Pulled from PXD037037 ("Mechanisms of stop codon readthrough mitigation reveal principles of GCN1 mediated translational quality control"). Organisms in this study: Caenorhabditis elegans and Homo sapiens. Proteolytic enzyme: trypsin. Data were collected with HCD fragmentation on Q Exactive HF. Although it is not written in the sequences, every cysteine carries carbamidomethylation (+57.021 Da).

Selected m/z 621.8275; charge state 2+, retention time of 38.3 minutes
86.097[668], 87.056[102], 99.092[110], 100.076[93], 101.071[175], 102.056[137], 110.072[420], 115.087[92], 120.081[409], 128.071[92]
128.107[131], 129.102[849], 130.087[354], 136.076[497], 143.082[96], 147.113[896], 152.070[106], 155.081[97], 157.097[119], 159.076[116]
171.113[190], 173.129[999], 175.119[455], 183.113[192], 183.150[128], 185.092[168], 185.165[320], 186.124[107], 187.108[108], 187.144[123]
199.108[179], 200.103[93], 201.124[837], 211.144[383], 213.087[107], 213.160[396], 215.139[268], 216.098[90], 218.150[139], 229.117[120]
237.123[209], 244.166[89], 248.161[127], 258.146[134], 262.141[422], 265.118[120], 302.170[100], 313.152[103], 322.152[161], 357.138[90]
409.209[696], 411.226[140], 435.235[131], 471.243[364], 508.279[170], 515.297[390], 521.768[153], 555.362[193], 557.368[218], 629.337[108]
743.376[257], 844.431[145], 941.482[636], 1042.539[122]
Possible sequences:
1. SITPTNNPTAAR (confidence 99%)
Elemental formula: C51H87N17O19; Mass error: +3.2 ppm; Explained intensity: 35%; From protein: Ectopic P granules protein 4 (epg-4, Q20123); Protein's organism: Caenorhabditis elegans; Neutral mass: 1241.640 Da; Residues whose order the peaks leave open: S1-I2, P8-A11
Fragment assignments:
173.13: a2
201.12: b2
86.10: imm(L/I)
941.48: y9
175.12: y1
515.30: y5
471.24: y9^2
743.38: y7
183.11: b2-H2O
521.77: y10^2
844.43: y8
1042.54: y10
629.34: y6
313.15: int PTN
87.06: imm(N)
302.17: b3